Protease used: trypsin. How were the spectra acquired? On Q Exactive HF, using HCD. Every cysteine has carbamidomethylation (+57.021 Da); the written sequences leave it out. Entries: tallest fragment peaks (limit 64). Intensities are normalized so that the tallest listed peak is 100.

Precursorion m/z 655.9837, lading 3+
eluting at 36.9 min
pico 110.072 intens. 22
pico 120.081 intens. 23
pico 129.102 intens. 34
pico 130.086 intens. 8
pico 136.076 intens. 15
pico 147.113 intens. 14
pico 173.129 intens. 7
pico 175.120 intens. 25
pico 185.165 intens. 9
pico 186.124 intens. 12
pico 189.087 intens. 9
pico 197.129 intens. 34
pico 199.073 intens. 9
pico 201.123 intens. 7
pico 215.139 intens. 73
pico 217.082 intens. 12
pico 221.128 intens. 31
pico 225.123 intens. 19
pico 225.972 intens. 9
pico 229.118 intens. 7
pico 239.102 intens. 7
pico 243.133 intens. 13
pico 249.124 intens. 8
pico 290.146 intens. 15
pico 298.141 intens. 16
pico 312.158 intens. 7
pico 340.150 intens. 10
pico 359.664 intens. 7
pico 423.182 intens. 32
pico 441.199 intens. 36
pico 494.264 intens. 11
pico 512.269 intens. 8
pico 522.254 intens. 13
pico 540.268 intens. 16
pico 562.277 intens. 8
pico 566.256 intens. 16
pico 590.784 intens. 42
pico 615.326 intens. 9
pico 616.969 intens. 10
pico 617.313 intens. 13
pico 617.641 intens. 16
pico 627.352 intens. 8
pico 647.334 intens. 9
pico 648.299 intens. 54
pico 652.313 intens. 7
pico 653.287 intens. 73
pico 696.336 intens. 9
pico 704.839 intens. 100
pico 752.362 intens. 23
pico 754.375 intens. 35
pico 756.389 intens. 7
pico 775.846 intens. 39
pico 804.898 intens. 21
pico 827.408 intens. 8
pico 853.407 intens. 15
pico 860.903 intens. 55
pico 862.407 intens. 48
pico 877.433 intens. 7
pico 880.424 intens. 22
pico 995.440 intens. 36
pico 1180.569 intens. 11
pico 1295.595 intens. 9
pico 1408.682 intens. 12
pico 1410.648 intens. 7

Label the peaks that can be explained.
175.120 y1+ +R, 290.146 y2+ +D, 566.256 y4+ +FE, 653.287 y5+ +S, 752.362 y6+ +V, 880.424 y7+ +Q, 995.440 y8+ +D, 562.277 y9++ +K, 1180.569 y10+ +G, 590.784 y10++, 1295.595 y11+ +D, 648.299 y11++, 1408.682 y12+ +L, 704.839 y12++, 754.375 y13++ +V, 804.898 y14++ +T, 862.407 y15++ +D, 243.133 b2+ +EI, 696.336 y12-NH3++, 853.407 y15-H2O++, 225.123 b2-H2O+, 340.150 b3-H2O+, 441.199 b4-H2O+, 540.268 b5-H2O+, 215.139 a2+, 173.129 int TV-CO, 186.124 int GK, 189.087 int DT-CO, 199.073 int DT-H2O, 201.123 int TV, 217.082 int DT, 229.118 int ID, 120.081 Imm-F

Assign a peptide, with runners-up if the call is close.
EIDTVLDGKDQVSFEDR
Estimated confidence: secure

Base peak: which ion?
m/z 704.839 represents y12++, namely the last 12 residues (LDGKDQVSFEDR), charge 2+.